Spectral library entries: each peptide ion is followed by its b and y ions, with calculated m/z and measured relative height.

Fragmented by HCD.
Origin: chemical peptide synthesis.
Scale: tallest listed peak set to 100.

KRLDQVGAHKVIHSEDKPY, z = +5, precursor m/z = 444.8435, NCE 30
182.081 69 y1
257.161 23 b4 2+
279.134 86 y2
321.190 8 b5 2+
335.858 10 b9 3+
369.669 14 y6 2+
370.724 5 b6 2+
378.556 8 b10 3+
405.884 15 y10 3+
407.229 7 y3
451.570 15 y11 3+
494.256 100 y13 3+
503.283 16 b9 2+
522.256 27 y4
527.279 34 y14 3+
544.275 33 y9 2+
569.965 10 y15 3+
605.327 9 b16 3+
608.322 35 y10 2+
676.852 30 y11 2+
738.330 22 y6
740.881 8 y13 2+

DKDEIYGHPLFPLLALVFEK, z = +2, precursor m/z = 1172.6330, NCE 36
147.113 44 y1
276.155 31 y2
359.156 28 b3
423.224 100 y3
522.292 36 y4
658.320 31 b11 2+
763.388 46 b13 2+
819.930 46 b14 2+
958.427 74 b8
1029.634 33 y9
1168.563 45 b10
1315.632 49 b11
1386.839 43 y12

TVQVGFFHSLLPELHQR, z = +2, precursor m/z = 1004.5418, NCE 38
175.119 48 y1
201.123 50 b2
303.178 14 y2
329.182 66 b3
553.320 40 y4
779.409 100 b7
779.416 100 y6
892.500 37 y7
1005.584 18 y8
1092.616 56 y9
1229.668 46 b11
1229.675 46 y10
1376.743 17 y11
1580.833 15 y13

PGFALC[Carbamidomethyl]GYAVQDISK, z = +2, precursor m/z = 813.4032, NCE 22
147.113 9 y1
155.081 10 b2
234.145 32 y2
302.150 25 b3
347.229 17 y3
373.187 56 b4
462.256 22 y4
486.271 61 b5
590.314 26 y5
646.302 41 b6
689.383 21 y6
703.323 10 b7
736.366 11 y13 2+
760.420 34 y7
866.387 21 b8
923.483 18 y8
937.424 19 b9
980.505 67 y9
1036.492 26 b10
1140.535 100 y10
1164.551 9 b11
1253.620 49 y11
1279.578 24 b12
1324.657 21 y12
1392.662 23 b13
1471.725 3 y13
1479.694 8 b14
1528.746 3 y14

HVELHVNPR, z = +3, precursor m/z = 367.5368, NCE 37
136.589 1 y2 2+
175.119 58 y1
237.135 78 b2
272.172 68 y2
308.664 11 b5 2+
311.675 43 y5 2+
358.198 1 b6 2+
366.177 59 b3
368.217 6 y6 2+
386.215 58 y3
415.219 1 b7 2+
432.738 1 y7 2+
479.261 38 b4
482.272 1 y8 2+
485.283 100 y4
616.320 4 b5
622.342 22 y5
735.426 7 y6
864.469 3 y7

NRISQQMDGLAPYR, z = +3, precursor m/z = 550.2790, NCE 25
175.119 3 y1
218.121 15 y3 2+
253.640 7 y4 2+
271.151 11 b2
300.167 7 b5 2+
338.182 2 y2
364.196 27 b6 2+
384.235 14 b3
429.716 11 b7 2+
435.235 85 y3
471.267 10 b4
487.230 8 b8 2+
506.272 100 y4
515.740 11 b9 2+
572.282 4 b10 2+
599.326 37 b5
607.801 3 b11 2+
619.356 12 y5
676.378 56 y6
727.385 75 b6
791.405 85 y7
858.425 10 b7
922.445 30 y8
973.452 9 b8
1030.474 28 b9
1143.557 4 b10

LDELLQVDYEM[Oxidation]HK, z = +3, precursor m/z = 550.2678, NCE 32
147.113 7 y1
216.107 1 y3 2+
229.118 63 b2
284.172 16 y2
358.161 100 b3
362.160 7 y5 2+
419.674 7 y6 2+
431.207 16 y3
469.208 9 y7 2+
471.245 39 b4
533.237 12 y8 2+
560.250 16 y4
584.329 10 b5
589.779 28 y9 2+
646.321 11 y10 2+
710.842 8 y11 2+
712.388 4 b6
723.313 32 y5
768.356 13 y12 2+
838.340 76 y6
937.408 73 y7
1065.467 31 y8
1178.551 13 y9
1291.635 1 y10